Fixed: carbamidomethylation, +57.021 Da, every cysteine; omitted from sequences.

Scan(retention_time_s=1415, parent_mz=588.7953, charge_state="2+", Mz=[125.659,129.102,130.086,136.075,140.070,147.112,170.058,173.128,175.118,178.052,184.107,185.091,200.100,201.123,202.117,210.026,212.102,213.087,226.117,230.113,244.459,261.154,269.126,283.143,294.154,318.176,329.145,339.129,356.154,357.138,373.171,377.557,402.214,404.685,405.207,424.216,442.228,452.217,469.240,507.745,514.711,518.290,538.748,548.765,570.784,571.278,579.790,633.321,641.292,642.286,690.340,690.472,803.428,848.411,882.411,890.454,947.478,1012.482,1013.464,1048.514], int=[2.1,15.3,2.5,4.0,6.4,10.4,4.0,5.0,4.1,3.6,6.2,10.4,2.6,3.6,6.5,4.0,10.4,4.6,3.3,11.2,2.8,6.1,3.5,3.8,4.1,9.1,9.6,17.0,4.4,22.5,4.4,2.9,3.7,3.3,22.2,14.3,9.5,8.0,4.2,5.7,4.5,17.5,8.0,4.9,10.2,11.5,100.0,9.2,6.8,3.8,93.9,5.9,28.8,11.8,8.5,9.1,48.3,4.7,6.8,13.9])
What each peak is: 147.11 is y1+, 261.15 is y2+, 318.18 is y3+, 405.21 is y4+, 518.29 is y5+, 633.32 is y6+, 690.34 is y7+, 803.43 is y8+, 402.21 is y8++, 890.45 is y9+, 947.48 is y10+, 1048.51 is y11+, 230.11 is b2+, 129.10 is y1-H2O+, 130.09 is y1-NH3+, 212.10 is b2-H2O+, 213.09 is b2-NH3+, 269.13 is b3-H2O+, 356.15 is b4-H2O+, 357.14 is b4-NH3+, 469.24 is b5-H2O+, 641.29 is b7-H2O+, 202.12 is a2+, 579.79 is parent-H2O++, 173.13 is internal SI-CO, 201.12 is internal SI, 373.17 is internal SIGD
Candidates: {"QTGSIGDISGNK": "very strong"}
Modified residues: none
Elemental formula: C47H81N15O20
Error: -1.9 ppm
Order not shown by the fragments: none

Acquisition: The digesting enzyme was trypsin. The spectra come from LTQ Orbitrap Elite, and fragmentation was by HCD.